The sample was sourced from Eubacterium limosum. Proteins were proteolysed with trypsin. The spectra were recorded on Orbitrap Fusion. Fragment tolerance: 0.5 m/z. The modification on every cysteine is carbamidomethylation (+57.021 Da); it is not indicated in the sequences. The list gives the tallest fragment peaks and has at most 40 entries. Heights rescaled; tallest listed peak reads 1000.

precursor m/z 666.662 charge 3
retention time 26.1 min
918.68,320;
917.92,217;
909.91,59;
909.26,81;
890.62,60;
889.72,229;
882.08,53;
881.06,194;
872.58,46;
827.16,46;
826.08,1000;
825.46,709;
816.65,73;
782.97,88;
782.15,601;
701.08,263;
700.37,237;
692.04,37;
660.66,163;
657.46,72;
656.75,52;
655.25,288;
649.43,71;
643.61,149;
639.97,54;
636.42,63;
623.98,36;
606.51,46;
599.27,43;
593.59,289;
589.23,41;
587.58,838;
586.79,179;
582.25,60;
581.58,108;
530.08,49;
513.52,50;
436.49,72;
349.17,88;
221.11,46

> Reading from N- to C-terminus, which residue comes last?
Lysine (K)

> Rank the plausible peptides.
YGQSYNINADHVAYAIAK 99%

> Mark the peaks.
636.42 → y6
872.58 → y8
530.08 → y10++
586.79 → y11++
643.61 → y12++
700.37 → y13++
782.15 → y14++
825.46 → y15++
889.72 → y16++
593.59 → y16+++
221.11 → b2
349.17 → b3
599.27 → b5
909.26 → y17-H2O++
582.25 → b5-NH3
660.66 → precursor-H2O+++

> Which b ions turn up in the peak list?
b2, b3 and b5.